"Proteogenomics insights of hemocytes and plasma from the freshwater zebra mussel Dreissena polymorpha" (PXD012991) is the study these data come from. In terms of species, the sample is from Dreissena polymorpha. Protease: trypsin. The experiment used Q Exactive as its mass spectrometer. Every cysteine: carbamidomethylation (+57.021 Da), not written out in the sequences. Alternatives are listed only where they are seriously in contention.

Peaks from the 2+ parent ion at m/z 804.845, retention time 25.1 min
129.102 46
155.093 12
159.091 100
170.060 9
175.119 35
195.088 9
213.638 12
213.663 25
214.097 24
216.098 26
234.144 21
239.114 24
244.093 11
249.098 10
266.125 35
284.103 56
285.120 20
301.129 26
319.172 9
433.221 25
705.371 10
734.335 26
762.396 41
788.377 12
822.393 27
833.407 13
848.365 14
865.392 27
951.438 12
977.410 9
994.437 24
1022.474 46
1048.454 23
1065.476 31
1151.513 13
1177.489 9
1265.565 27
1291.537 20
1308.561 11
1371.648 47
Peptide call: WNNEAECTK(carb)NSGR
Estimated probability: 0.80
Also possible: anything else (0.20)
Peaks accounted for: 159.091 immonium W, 175.119 y1+, 216.098 internal-NE-CO, 244.093 internal-NE, 284.103 b2-NH3+, 301.129 b2+, 319.172 y3+, 433.221 y4+, 705.371 y6+, 848.365 y7-NH3+, 865.392 y7+, 977.410 y8-NH3+, 994.437 y8+, 1048.454 y9-NH3+, 1065.476 y9+, 1177.489 y10-NH3+, 1291.537 y11-NH3+, 1308.561 y11+